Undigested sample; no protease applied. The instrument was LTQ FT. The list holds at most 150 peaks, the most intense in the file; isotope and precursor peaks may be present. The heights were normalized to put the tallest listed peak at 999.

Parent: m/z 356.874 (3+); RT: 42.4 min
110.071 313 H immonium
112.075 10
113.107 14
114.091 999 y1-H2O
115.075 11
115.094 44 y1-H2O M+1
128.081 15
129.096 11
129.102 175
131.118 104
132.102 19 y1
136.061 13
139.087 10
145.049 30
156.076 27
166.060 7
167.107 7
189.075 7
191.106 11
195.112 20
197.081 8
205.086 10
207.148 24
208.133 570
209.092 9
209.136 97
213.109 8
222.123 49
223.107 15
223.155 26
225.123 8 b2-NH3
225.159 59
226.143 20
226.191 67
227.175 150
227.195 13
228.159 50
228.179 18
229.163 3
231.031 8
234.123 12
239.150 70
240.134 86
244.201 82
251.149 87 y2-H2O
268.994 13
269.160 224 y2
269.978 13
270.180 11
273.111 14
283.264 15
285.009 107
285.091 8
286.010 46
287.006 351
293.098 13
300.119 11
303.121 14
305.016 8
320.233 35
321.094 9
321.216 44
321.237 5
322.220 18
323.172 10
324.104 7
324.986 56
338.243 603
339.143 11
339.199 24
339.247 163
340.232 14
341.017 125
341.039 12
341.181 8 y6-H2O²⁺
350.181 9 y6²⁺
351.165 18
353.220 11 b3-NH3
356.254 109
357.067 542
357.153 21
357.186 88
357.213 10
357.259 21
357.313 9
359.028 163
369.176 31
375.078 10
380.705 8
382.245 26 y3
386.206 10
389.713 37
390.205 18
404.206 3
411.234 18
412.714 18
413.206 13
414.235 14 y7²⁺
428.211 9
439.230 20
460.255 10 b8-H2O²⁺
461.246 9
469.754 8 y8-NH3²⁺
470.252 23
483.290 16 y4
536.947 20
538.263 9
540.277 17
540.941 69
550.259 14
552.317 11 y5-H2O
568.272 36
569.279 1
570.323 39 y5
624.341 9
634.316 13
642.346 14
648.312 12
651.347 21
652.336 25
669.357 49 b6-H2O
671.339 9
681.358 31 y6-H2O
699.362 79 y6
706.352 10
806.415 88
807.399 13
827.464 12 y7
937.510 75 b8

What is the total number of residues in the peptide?
The peptide is 9 residues long.

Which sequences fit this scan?
IQKESTLHL
Estimated confidence: 99%
Other possibilities: nothing close

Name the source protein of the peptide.
Ubiquitin-ribosomal protein eL40 fusion protein (UBA52, P62987), residues 61 to 69 (not unique: other genes encoding it, 3).

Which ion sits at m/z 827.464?
mz=827.464; ion=y7; description=the last 7 residues (KESTLHL), charge 1+

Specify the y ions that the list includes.
y1, y2, y3, y4, y5, y6 and y7.

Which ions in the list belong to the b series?
b8.